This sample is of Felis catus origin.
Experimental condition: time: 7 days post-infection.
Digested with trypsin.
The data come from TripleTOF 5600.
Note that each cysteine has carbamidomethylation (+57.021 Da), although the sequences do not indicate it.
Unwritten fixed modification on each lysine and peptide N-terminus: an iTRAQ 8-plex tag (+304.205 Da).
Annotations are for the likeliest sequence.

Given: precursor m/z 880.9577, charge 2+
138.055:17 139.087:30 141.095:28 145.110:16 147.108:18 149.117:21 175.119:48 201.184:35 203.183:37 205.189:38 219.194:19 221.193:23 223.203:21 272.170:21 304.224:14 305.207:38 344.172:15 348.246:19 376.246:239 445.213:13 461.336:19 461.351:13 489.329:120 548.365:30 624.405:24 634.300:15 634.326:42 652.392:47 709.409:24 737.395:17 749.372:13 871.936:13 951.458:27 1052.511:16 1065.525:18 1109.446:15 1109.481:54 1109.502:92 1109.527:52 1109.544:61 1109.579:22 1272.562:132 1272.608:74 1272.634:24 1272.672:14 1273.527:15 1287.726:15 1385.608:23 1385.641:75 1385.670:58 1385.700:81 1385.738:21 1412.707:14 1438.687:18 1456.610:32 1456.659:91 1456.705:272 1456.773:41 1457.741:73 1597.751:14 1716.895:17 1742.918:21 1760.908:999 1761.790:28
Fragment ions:
175.119,y1
634.326,y5
951.458,y8
1052.511,y9
1109.527,y10
1272.608,y11
1385.670,y12
376.246,b1
489.329,b2
652.392,b3
709.409,b4
344.172,y2-NH3
445.213,y3-NH3
1109.579,b8-H2O
461.336,a2
624.405,a3
1760.908,precursor
Peptide matches: {"ALYGTTSETATWR": 0.99}
Share of listed intensity explained: 51%; Cleavages seen: 7 of 12; Protein's organism: Felis catus